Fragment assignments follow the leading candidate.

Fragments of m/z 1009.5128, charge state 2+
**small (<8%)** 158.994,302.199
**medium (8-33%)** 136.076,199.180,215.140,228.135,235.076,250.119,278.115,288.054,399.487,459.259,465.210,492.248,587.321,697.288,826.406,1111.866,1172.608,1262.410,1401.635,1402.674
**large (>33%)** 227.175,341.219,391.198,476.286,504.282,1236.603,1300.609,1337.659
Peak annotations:
- Imm-Y, 136.08
- a(2), 199.18
- IT internal, 215.14
- b(2), 227.18
- LN internal, 228.14
- NY-CO internal, 250.12
- NY internal, 278.12
- b(3), 341.22
- LNY internal, 391.20
- a(4), 476.29
- NYIT internal, 492.25
- b(4), 504.28
- y(11), 1300.61
- y(12)-CH4SO, 1337.66
Candidate sequences:
- LLNYITPDVVHVM(ox)M(ox)QGR: highly likely, 90%
Modified residues: oxidation on M13 and oxidation on M14; Chemical formula: C88H144N24O26S2; Calculated mass: 2017.0125 Da; Precursor error: -0.7 ppm; Matched intensity: 67%; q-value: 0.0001; Measured neutral mass: 2017.011 Da; Order not shown by the fragments: I5-T6, P7-R17

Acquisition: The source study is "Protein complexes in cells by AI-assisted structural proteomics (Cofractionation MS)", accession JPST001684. Sample: Bacillus subtilis subsp. subtilis str. 168. Conditions of this sample: strain: 168. The sample was digested using trypsin. Recorded on Q Exactive.